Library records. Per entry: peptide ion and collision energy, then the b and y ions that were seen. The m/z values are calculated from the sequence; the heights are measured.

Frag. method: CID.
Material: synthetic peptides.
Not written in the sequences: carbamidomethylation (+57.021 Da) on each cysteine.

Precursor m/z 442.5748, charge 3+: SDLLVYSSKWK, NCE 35
```
> mz=203.066 height=12 annotation=b2
> mz=316.150 height=7 annotation=b3
> mz=318.179 height=1 annotation=y5^2
> mz=399.711 height=10 annotation=y6^2
> mz=429.234 height=3 annotation=b4
> mz=449.245 height=15 annotation=y7^2
> mz=505.787 height=46 annotation=y8^2
> mz=528.303 height=1 annotation=b5
> mz=562.329 height=100 annotation=y9^2
> mz=619.843 height=9 annotation=y10^2
> mz=635.351 height=4 annotation=y5
> mz=798.414 height=2 annotation=y6
```

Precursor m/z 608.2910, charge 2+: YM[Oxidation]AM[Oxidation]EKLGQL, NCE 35
```
> mz=260.160 height=3 annotation=y2
> mz=311.106 height=23 annotation=b2
> mz=317.182 height=4 annotation=y3
> mz=382.143 height=9 annotation=b3
> mz=393.662 height=2 annotation=b6^2
> mz=417.723 height=3 annotation=y7^2
> mz=430.266 height=7 annotation=y4
> mz=450.204 height=3 annotation=b7^2
> mz=453.242 height=5 annotation=y8^2
> mz=478.714 height=5 annotation=b8^2
> mz=526.759 height=17 annotation=y9^2
> mz=529.179 height=30 annotation=b4
> mz=542.744 height=65 annotation=b9^2
> mz=558.361 height=37 annotation=y5
> mz=658.221 height=13 annotation=b5
> mz=687.404 height=21 annotation=y6
> mz=786.316 height=12 annotation=b6
> mz=834.439 height=14 annotation=y7
> mz=899.400 height=20 annotation=b7
> mz=905.476 height=100 annotation=y8
> mz=956.422 height=18 annotation=b8
> mz=1052.511 height=2 annotation=y9
> mz=1084.480 height=3 annotation=b9
```

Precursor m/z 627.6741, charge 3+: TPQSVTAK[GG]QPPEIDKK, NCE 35
```
> mz=199.108 height=3 annotation=b2
> mz=275.208 height=21 annotation=y2
> mz=327.166 height=3 annotation=b3
> mz=365.211 height=2 annotation=y6^2
> mz=390.235 height=2 annotation=y3
> mz=414.198 height=41 annotation=b4
> mz=464.248 height=5 annotation=b8^2
> mz=477.766 height=6 annotation=y8^2
> mz=503.319 height=4 annotation=y4
> mz=513.267 height=12 annotation=b5
> mz=528.278 height=15 annotation=b9^2
> mz=576.804 height=5 annotation=b10^2
> mz=598.835 height=10 annotation=y9^2
> mz=614.314 height=7 annotation=b6
> mz=632.361 height=1 annotation=y5
> mz=634.354 height=4 annotation=y10^2
> mz=684.878 height=27 annotation=y11^2
> mz=685.352 height=28 annotation=b7
> mz=689.852 height=4 annotation=b12^2
> mz=729.414 height=21 annotation=y6
> mz=734.412 height=19 annotation=y12^2
> mz=746.394 height=4 annotation=b13^2
> mz=777.928 height=62 annotation=y13^2
> mz=803.907 height=26 annotation=b14^2
> mz=826.467 height=100 annotation=y7
> mz=841.957 height=19 annotation=y14^2
> mz=867.955 height=3 annotation=b15^2
> mz=890.484 height=3 annotation=y15^2
> mz=927.489 height=7 annotation=b8
> mz=954.525 height=5 annotation=y8
> mz=1055.548 height=26 annotation=b9
```

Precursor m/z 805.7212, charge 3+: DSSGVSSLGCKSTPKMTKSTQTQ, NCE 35
```
> mz=347.120 height=2 annotation=b4
> mz=446.188 height=4 annotation=b5
> mz=526.774 height=1 annotation=y9^2
> mz=533.220 height=3 annotation=b6
> mz=564.262 height=2 annotation=y5
> mz=575.300 height=10 annotation=y10^2
> mz=625.824 height=5 annotation=y11^2
> mz=633.785 height=4 annotation=b13^2
> mz=669.340 height=3 annotation=y12^2
> mz=692.357 height=4 annotation=y6
> mz=733.336 height=7 annotation=b8
> mz=746.359 height=5 annotation=b15^2
> mz=790.358 height=11 annotation=b9
> mz=793.405 height=48 annotation=y7
> mz=813.403 height=3 annotation=y14^2
> mz=841.914 height=30 annotation=y15^2
> mz=862.403 height=2 annotation=b17^2
> mz=898.456 height=14 annotation=y16^2
> mz=924.445 height=9 annotation=y8
> mz=926.451 height=3 annotation=b18^2
> mz=941.972 height=17 annotation=y17^2
> mz=950.388 height=2 annotation=b10
> mz=969.967 height=2 annotation=b19^2
> mz=985.488 height=100 annotation=y18^2
> mz=1020.490 height=2 annotation=b20^2
> mz=1035.022 height=9 annotation=y19^2
> mz=1063.533 height=17 annotation=y20^2
> mz=1078.483 height=2 annotation=b11
> mz=1084.520 height=14 annotation=b21^2
> mz=1107.049 height=10 annotation=y21^2
> mz=1135.044 height=11 annotation=b22^2
> mz=1149.593 height=9 annotation=y10
> mz=1150.565 height=3 annotation=y22^2
> mz=1165.515 height=2 annotation=b12
> mz=1250.641 height=2 annotation=y11
> mz=1266.563 height=6 annotation=b13
> mz=1337.673 height=1 annotation=y12
```